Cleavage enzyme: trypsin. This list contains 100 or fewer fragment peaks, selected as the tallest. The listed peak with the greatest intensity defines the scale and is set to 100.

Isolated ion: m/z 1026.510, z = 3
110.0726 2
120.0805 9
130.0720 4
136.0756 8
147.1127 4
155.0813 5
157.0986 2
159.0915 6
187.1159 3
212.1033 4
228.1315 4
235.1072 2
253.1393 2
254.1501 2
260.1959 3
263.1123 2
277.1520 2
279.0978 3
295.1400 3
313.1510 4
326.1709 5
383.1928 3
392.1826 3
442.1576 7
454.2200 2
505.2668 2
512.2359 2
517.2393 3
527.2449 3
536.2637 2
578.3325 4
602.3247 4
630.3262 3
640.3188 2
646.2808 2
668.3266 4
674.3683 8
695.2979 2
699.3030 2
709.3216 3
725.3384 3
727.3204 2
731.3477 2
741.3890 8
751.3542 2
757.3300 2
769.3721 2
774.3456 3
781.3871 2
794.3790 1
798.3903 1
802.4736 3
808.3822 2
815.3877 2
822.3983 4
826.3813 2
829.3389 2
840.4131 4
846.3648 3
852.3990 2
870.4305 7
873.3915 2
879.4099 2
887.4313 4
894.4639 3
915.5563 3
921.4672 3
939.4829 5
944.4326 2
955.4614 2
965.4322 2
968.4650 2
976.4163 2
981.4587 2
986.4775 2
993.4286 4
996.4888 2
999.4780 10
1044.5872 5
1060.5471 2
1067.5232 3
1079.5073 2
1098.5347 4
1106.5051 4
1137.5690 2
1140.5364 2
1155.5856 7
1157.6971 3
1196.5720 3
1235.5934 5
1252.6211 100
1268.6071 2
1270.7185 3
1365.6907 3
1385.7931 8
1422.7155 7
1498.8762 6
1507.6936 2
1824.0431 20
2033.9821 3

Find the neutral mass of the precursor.
3076.508 Da, i.e. (m/z − 1.00728) × 3.

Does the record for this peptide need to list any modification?
None.

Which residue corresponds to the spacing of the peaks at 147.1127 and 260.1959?
The residue mass of leucine or isoleucine (L/I) is 113.0841, which matches the gap of 113.0832.

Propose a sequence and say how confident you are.
* YDYLLTAVGAEPNTFGIPGVEEYGNFLK, 0.99

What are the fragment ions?
120.0805 immonium F, 136.0756 immonium Y, 147.1127 y1, 155.0813 int(PG), 212.1033 int(PN), 228.1315 int(AVG), 254.1501 int(PGV), 260.1959 y2, 277.1520 int(YL), 279.0978 b2, 295.1400 int(PNT-H2O), 313.1510 int(PNT), 383.1928 int(PGVE), 392.1826 int(DYL), 442.1576 b3, 505.2668 int(DYLL), 512.2359 int(PGVEE), 517.2393 int(PNTFG), 578.3325 y5, 630.3262 int(PNTFGI), 668.3266 b5, 741.3890 y6, 751.3542 b6-H2O, 769.3721 b6, 822.3983 b7-H2O, 840.4131 b7, 870.4305 y7, 921.4672 b8-H2O, 939.4829 b8, 981.4587 y8-H2O, 996.4888 b9, 999.4780 y8, 1067.5232 b10, 1098.5347 y9, 1137.5690 y10-H2O, 1155.5856 y10, 1196.5720 b11, 1235.5934 y11-NH3, 1252.6211 y11, 1365.6907 y12, 1422.7155 y13

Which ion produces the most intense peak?
m/z 1252.6211 is labelled y11, which refers to the last 11 residues (PGVEEYGNFLK), charge 1+.